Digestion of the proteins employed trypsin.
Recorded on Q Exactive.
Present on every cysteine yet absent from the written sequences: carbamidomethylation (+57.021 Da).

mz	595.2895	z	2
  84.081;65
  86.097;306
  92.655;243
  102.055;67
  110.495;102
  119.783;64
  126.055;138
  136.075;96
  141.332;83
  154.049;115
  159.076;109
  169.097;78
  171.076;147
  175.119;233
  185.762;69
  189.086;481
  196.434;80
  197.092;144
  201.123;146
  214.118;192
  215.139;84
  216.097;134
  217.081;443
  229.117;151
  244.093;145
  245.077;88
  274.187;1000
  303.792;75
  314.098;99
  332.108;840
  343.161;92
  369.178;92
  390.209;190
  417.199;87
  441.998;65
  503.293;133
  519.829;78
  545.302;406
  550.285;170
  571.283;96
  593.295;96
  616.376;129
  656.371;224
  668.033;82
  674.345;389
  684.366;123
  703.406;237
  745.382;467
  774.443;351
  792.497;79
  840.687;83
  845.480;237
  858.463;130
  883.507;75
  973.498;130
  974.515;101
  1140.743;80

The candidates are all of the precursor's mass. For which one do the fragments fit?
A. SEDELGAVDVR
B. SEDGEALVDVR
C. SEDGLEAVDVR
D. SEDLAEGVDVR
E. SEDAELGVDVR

Option D: SEDLAEGVDVR. Matched b and y ions stand at 6 for A, 6 for B, 6 for C, 9 for D and 7 for E.

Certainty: almost certain, 99%
Assignments:
86.097 Imm-L/I
102.055 Imm-E
175.119 y1
189.086 a2
201.123 int DL-CO
217.081 b2
229.117 int DL
245.077 int ED
274.187 y2
314.098 b3-H2O
332.108 b3
545.302 y5
674.345 y6
745.382 y7
858.463 y8
973.498 y9
Probably mixed in: VNEAASLISQR (2+), giving b2 214.118, b3 343.161, y3 390.209, y4 503.293, y5 616.376, y6 703.406, y7 774.443, y8 845.480